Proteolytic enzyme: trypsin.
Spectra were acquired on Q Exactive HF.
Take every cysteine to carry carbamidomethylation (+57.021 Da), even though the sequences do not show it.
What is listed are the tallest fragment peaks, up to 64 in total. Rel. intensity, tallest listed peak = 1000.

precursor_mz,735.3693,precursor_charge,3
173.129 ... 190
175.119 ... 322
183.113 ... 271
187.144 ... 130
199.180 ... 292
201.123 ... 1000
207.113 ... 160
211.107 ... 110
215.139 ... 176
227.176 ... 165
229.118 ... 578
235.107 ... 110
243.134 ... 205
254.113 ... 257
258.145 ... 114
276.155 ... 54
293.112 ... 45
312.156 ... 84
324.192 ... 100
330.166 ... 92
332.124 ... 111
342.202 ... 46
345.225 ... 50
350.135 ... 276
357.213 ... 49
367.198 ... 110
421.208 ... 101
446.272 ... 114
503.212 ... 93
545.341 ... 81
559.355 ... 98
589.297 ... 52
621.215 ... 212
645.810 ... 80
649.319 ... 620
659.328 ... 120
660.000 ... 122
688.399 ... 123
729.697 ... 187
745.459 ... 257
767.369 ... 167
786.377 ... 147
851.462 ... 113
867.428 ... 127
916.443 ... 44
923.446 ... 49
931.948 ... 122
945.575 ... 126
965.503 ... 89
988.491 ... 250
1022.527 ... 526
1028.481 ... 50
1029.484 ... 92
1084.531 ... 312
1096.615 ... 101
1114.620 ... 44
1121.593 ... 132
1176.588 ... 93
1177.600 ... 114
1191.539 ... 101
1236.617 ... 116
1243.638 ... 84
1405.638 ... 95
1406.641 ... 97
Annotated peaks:
- 276.155: y2+
- 649.319: y5+
- 786.377: y6+
- 1028.481: y8+
- 1191.539: y9+
- 645.810: y10++
- 1405.638: y11+
- 767.369: y12++
- 867.428: y14++
- 931.948: y15++
- 988.491: y16++
- 659.328: y16+++
- 229.118: b2+
- 342.202: b3+
- 1029.484: b17++
- 258.145: y2-H2O+
- 211.107: b2-H2O+
- 324.192: b3-H2O+
- 201.123: a2+
- 729.697: prec-NH3+++
- 312.156: int LES-H2O
- 330.166: int LES
- 357.213: int IKD
- 503.212: int PEFE
- 1406.641: y11+ 13C
Interpretation: EVLESIKDVYNQHPEFEK
ID confidence: firm, 99%
Elemental formula: C99H150N24O33; Calculated monoisotopic mass: 2203.0797 Da; Error: +2.9 ppm; Matched intensity: 43%